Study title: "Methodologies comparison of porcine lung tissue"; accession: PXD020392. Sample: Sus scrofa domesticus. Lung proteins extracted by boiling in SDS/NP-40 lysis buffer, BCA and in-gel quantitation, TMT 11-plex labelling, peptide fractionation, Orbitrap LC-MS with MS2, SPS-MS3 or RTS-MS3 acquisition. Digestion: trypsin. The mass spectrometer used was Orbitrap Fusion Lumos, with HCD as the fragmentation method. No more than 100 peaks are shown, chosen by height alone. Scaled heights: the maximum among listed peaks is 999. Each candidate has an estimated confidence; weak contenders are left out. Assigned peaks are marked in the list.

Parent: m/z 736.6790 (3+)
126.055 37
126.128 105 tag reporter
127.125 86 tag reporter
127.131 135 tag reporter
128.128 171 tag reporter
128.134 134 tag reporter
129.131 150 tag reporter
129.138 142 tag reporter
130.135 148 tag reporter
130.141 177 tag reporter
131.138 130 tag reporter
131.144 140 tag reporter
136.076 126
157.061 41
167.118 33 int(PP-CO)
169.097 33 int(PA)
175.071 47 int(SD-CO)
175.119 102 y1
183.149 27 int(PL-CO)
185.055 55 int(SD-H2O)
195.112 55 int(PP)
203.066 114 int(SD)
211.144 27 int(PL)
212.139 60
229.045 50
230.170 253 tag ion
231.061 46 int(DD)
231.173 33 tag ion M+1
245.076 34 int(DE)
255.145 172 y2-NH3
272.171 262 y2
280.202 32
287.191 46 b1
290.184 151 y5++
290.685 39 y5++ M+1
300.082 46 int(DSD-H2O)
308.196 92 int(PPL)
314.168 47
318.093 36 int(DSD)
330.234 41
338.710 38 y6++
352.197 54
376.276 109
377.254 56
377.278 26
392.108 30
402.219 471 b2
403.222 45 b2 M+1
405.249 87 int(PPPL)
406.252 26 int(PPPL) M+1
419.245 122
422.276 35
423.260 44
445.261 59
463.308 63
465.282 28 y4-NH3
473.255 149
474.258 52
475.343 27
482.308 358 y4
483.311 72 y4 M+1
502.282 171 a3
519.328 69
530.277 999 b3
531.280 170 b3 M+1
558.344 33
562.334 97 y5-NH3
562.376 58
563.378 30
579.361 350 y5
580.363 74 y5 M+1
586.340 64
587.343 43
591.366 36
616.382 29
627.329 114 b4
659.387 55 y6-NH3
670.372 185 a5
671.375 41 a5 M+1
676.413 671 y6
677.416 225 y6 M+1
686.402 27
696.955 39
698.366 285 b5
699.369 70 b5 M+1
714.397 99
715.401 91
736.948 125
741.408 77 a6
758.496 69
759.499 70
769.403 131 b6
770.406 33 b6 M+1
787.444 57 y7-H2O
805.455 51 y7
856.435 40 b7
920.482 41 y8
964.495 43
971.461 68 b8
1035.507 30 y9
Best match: [+229.1629]-GDQPAASDSDDDEPPPLPR [99%]
PTMs: a TMT 6/10/11-plex tag on the N-terminus
Intensity explained: 79%
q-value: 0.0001
Protein: Membrane-associated progesterone receptor component 1 (PGRMC1, Q95250)
Protein positions: 48-66
Species: Sus scrofa
Likely co-fragmented peptide: [+229.1629]-GGEIQPVSVK[+229.1629], 2+, precursor 736.45. Ions: y1 376.276, b3 473.255, y2 475.343, y3 562.376, b4 586.340, b5 714.397, y5 758.496